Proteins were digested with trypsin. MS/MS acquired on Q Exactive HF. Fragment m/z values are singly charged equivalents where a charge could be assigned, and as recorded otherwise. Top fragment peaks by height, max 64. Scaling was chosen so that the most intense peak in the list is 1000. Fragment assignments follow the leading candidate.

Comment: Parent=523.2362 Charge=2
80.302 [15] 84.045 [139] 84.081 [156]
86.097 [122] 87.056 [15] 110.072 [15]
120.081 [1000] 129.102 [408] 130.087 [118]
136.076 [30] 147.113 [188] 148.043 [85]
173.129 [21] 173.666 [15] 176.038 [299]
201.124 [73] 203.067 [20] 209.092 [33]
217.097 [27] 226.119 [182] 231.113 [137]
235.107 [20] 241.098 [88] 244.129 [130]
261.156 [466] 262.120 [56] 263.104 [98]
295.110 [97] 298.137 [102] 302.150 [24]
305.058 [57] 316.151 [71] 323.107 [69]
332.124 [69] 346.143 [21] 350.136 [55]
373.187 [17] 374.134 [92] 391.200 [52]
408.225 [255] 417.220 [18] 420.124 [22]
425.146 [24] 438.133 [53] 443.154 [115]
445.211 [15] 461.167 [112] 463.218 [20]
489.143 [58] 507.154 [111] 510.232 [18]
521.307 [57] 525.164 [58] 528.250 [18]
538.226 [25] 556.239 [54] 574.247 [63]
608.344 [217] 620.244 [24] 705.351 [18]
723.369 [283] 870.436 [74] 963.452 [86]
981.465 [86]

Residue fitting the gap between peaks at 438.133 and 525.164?
Between the peaks lies a gap of 87.031, matching serine (S), for which the residue mass is 87.032.

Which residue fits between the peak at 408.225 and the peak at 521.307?
The gap is 113.082, which matches leucine or isoleucine (L/I), residue mass 113.084.

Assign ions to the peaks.
y1 +K (147.113), y2 +N (261.156), y3 +F (408.225), y4 +L (521.307), y5 +S (608.344), y6 +D (723.369), y7 +F (870.436), b1 +[+27.9949]-M[+15.9949] (176.038), b2 +F (323.107), b3 +D (438.133), b4 +S (525.164), y1-H2O (129.102), y1-NH3 (130.087), y2-NH3 (244.129), y3-NH3 (391.200), y6-H2O (705.351), b3-CH4SO (374.134), b3-H2O (420.124), b4-CH4SO (461.167), b4-H2O (507.154), b5-CH4SO (574.247), b5-H2O (620.244), a1 (148.043), a2 (295.110), int. SL-CO (173.129), int. SL (201.124), int. DS (203.067), int. FD-CO (235.107), int. FN (262.120), int. FD (263.104), int. DSL-H2O (298.137), int. DSL (316.151), int. FDS-H2O (332.124), int. FDS (350.136), int. FDSL (463.218), Imm-K-NH3 (84.081), Imm-L/I (86.097), Imm-N (87.056), Imm-F (120.081)

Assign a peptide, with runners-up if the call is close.
[+27.9949]-M[+15.9949]FDSLFNK
Estimated confidence: probable

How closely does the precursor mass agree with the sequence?
The m/z should be 523.2366 in theory, so the error is -0.8 ppm.

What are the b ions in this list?
b1, b2, b3 and b4.

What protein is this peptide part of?
Histone H1 (SMACR_05926, A0A8S8ZTV5), residues 80 to 87.